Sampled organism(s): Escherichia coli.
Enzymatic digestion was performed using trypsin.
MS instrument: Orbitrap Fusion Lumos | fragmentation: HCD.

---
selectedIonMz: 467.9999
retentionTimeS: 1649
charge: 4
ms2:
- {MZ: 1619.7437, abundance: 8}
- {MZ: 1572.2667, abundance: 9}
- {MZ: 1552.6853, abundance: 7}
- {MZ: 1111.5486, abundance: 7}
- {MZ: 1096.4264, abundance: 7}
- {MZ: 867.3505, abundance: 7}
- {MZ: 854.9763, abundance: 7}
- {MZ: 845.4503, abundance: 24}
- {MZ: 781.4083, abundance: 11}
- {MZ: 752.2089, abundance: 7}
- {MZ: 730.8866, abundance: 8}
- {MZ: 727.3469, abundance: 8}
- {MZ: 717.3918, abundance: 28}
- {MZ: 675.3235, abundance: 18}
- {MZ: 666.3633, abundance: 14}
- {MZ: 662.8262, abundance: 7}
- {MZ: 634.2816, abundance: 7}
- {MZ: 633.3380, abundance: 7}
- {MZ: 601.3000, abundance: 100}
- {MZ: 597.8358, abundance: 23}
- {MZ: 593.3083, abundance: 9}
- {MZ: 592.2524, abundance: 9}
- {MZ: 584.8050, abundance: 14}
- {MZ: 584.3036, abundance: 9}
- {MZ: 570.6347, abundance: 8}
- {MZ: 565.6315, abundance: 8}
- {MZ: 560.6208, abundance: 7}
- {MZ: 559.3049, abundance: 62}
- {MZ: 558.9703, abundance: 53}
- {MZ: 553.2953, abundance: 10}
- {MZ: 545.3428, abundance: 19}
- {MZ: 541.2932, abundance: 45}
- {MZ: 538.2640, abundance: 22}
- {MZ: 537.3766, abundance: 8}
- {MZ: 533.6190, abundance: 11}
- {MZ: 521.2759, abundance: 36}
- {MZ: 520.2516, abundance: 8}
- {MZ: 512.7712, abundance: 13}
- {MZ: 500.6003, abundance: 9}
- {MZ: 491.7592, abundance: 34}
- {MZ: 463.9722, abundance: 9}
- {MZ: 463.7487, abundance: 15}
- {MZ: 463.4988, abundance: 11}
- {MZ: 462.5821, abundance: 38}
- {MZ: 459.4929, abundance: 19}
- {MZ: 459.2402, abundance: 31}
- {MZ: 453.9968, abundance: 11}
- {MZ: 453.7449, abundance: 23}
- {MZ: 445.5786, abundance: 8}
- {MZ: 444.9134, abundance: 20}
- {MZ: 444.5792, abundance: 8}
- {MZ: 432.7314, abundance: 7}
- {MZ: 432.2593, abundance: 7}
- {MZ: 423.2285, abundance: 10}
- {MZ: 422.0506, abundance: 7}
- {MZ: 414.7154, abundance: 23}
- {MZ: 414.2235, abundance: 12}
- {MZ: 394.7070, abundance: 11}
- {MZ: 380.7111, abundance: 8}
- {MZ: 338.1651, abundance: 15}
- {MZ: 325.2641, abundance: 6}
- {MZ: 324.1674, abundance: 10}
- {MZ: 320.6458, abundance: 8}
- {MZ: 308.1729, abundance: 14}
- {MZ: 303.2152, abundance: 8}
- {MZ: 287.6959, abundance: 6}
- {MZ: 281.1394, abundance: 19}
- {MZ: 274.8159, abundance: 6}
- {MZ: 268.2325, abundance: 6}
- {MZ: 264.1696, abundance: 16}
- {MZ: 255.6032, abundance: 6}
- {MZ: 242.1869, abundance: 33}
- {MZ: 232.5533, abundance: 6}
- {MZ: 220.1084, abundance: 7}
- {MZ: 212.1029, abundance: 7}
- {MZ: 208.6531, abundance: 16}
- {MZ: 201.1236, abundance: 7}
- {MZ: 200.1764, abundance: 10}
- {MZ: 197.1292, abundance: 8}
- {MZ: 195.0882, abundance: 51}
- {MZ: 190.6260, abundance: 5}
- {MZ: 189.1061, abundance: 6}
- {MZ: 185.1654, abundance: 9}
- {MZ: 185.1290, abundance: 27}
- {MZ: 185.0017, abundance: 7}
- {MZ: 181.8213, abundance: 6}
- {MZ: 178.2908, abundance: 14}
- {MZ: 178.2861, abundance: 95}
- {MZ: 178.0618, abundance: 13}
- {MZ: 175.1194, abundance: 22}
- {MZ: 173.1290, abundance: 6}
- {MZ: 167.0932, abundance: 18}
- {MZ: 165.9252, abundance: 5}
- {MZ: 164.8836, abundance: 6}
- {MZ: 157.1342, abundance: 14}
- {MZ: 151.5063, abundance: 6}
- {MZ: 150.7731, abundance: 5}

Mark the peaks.
- 559.3049: y14^3 M+1
- 558.9703: y14^3
- 195.0882: b2
- 541.2932: y9^2
- 521.2759: y13^3
- 491.7592: y8^2
- 242.1869: internal LK
- 717.3918: y6
- 845.4503: y7
- 597.8358: y10^2
- 414.7154: y7-NH3^2
- 453.7449: y15^4
- 175.1194: y1
- 538.2640: b5
- 545.3428: y4
- 167.0932: a2
- 675.3235: b6
- 208.6531: y3^2
- 264.1696: y4-H2O^2
- 463.7487: p-NH3^4
- 338.1651: b6^2
- 308.1729: b3
- 666.3633: y11^2
- 512.7712: b9^2
- 414.2235: y7-H2O^2
- 394.7070: b7^2
- 781.4083: y13^2
- 453.9968: y15^4 M+1
- 463.4988: p-H2O^4
- 423.2285: y7^2
- 303.2152: y2
- 727.3469: b13^2
- 730.8866: y12^2
- 565.6315: b15^3
- 520.2516: b5-H2O
- 444.5792: y11^3
- 662.8262: b12^2

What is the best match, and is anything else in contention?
{"GHLTEHIVHQGDELKR": "very strong, 99%"}